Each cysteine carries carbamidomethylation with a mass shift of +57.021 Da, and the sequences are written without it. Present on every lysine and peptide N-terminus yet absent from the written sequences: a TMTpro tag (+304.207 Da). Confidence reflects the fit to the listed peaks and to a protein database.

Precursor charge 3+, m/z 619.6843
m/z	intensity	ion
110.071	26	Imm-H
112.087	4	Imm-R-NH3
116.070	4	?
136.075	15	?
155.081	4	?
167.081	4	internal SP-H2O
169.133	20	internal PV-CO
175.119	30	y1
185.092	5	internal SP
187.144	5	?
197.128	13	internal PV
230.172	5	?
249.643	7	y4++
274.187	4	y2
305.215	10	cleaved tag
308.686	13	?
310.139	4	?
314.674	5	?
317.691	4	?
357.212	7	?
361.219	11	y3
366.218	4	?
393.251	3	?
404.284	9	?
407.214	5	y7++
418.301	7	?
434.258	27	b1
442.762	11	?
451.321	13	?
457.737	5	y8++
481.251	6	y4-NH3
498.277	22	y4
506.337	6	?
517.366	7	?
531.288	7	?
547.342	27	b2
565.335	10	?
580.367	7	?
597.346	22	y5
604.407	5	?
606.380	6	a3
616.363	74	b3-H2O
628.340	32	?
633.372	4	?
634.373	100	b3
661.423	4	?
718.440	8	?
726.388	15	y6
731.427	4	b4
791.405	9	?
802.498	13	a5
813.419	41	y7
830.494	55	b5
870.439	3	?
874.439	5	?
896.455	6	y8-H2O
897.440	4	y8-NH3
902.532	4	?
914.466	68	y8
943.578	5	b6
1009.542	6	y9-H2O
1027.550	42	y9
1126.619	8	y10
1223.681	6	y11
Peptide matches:
1. ELSPVLTSEVHSVR (confidence 0.99)
PTMs: only the fixed ones
Elemental formula: C75[13C]7H138N20[15N]2O26
Theoretical neutral mass: 1856.0328 Da
Cleavages seen: 13 of 13
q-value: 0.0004
From protein: Integrator complex subunit 13 (INTS13, Q9NVM9)
Organism: Homo sapiens
Order not fixed by the main ion series: none

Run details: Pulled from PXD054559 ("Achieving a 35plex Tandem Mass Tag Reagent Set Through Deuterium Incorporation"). The sample derives from Homo sapiens. The sample: material: cells. Enzyme used for proteolysis: trypsin. Fragmentation was done with HCD.